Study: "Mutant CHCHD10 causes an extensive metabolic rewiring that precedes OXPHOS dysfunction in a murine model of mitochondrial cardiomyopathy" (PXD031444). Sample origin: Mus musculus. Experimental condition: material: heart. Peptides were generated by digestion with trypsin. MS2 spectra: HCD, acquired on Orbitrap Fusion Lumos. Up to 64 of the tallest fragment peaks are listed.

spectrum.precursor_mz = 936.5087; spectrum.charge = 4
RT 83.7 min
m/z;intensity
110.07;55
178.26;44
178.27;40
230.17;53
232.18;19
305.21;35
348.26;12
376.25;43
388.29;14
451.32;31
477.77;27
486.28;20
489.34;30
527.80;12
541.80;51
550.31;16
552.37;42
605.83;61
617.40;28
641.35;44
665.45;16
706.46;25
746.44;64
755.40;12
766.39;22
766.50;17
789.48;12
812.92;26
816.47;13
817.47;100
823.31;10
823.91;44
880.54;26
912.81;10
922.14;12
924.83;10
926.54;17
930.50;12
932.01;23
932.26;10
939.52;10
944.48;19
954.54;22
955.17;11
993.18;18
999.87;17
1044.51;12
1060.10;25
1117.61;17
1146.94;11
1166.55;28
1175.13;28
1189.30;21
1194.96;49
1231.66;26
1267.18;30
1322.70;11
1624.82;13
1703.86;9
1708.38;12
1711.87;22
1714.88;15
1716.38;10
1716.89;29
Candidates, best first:
#1 [TMTpro]-ALQEAHQQALDDLQAEEDK[TMTpro]VNTLTK[TMTpro], carrying a sodium ion in place of a proton (+21.982 Da) at an undetermined site - 90%
Peak annotations: 817.47 [b5]; 746.44 [b4]; 605.83 [b8(2+)]; 110.07 [imm(H)]; 541.80 [b7(2+)]; 641.35 [b9(2+)]; 376.25 [b1]; 552.37 [y2]; 305.21 [cleaved tag]; 451.32 [y1]; 1267.18 [y17(2+)]; 489.34 [b2]; 1175.13 [y15(2+)]; 1166.55 [b18(2+)]; 617.40 [b3]; 477.77 [b6(2+)]; 1231.66 [y16(2+)]; 880.54 [y5]; 812.92 [b12(2+)]; 1060.10 [y13(2+)]; 706.46 [y7(2+)]; 932.01 [p-H2O(4+)]; 954.54 [b6]; 993.18 [b21(3+)]; 1117.61 [y14(2+)]; 766.50 [y4]; 999.87 [y21(3+)]; 926.54 [a6]; 665.45 [y3]; 1624.82 [b12]; 348.26 [a1]; 755.40 [b11(2+)]; 922.14 [b19(3+)]; 1044.51 [b16(2+)]; 930.50 [y19(3+)]; 789.48 [a5]; 955.17 [b20(3+)]; 1322.70 [y18-NH3(2+)]; 939.52 [y11(2+)]; 932.26 [p-NH3(4+)]